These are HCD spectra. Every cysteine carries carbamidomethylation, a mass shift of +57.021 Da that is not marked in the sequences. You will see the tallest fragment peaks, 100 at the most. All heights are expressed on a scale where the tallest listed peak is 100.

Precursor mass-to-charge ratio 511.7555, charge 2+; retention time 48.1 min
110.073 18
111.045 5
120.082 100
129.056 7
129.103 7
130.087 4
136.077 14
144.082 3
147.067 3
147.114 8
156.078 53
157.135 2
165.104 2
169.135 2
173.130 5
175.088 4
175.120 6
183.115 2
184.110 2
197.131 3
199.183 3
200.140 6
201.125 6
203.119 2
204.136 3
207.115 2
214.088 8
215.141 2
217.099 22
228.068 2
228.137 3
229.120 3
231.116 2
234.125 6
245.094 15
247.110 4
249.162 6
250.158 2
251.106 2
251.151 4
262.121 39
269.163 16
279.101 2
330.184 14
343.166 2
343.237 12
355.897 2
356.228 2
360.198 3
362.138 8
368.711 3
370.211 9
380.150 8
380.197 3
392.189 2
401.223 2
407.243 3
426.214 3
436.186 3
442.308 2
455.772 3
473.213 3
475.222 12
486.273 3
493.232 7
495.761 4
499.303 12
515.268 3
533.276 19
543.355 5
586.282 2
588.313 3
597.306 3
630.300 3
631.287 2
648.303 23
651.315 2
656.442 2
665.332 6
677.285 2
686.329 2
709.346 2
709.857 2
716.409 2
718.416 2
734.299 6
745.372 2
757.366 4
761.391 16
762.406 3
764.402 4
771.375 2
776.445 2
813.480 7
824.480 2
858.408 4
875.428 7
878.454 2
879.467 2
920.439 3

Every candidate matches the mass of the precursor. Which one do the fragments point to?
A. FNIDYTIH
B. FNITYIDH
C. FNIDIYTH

A, that is, FNIDYTIH.

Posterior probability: 0.99
Assigned peaks:
imm. H: 110.07
imm. F: 120.08
imm. Y: 136.08
y1: 156.08
int(TI-H2O): 197.13
int(NI-CO): 200.14
int(ID-CO): 201.13
int(TI): 215.14
int(NI): 228.14
int(ID): 229.12
a2: 234.13
b2-NH3: 245.09
int(DY-CO): 251.11
y2-H2O: 251.15
b2: 262.12
y2: 269.16
int(DY): 279.10
int(NID): 343.17
int(DYT-H2O): 362.14
y3: 370.21
int(DYT): 380.15
int(IDYT): 493.23
y4-H2O: 515.27
y4: 533.28
y5: 648.30
y6: 761.39
y7-NH3: 858.41
y7: 875.43